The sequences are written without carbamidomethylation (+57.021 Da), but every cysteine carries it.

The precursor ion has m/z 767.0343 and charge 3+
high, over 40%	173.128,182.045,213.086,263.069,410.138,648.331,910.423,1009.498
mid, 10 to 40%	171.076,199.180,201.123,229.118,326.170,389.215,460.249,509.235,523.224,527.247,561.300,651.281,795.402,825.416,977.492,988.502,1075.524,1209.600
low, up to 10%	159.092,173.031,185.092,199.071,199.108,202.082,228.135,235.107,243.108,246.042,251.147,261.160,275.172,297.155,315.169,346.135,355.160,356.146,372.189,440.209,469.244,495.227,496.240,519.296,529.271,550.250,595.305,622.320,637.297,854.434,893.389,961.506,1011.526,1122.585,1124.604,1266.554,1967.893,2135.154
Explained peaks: y2 +QK = 275.172, y3 +N = 389.215, y4 +A = 460.249, y5 +T = 561.300, y6 +S = 648.331, y7 +F = 795.402, y8 +D = 910.423, y9 +V = 1009.498, y10 +L = 1122.585, y11 +S = 1209.600, b2 +DM(ox) = 263.069, b3 +F = 410.138, b4 +L = 523.224, b5 +Q = 651.281, y3-NH3 = 372.189, y8-NH3 = 893.389, y9-H2O++ = 496.240, b2-CH4SO = 199.071, a4 = 495.227, internal SL-CO = 173.128, internal PD-CO = 185.092, internal SL = 201.123, internal NS = 202.082, internal PD = 213.086, internal LN = 228.135, internal DL = 229.118, internal FS = 235.107, internal NQ = 243.108, internal FL = 261.160, internal LNS-H2O = 297.155, internal LNS = 315.169, internal PDL = 326.170, internal PDLNS = 527.247
Proposed sequence: DM(ox)FLQPDLNSLVDFSTANQK
Conf.: 0.99
Molecular formula: C100H155N25O35S
Calculated mass: 2298.0838 Da
Intensity explained: 72%
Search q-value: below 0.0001
Species: Mus musculus
Observed mass: 2298.081 Da
Order taken from the database: D1-M2, P6-N9, Q19-K20

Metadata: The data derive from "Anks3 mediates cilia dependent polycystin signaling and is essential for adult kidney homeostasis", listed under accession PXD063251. Origin (species): Mus musculus. The sample: strain: Pkd1 flox/flox; Pax8rtTA; TetOCre; material: primary kidney cell culture; extract: anti-Anks3 immunoprecipitate, 75 kDa gel band. Digestion enzyme: trypsin. Measured on Q Exactive Plus.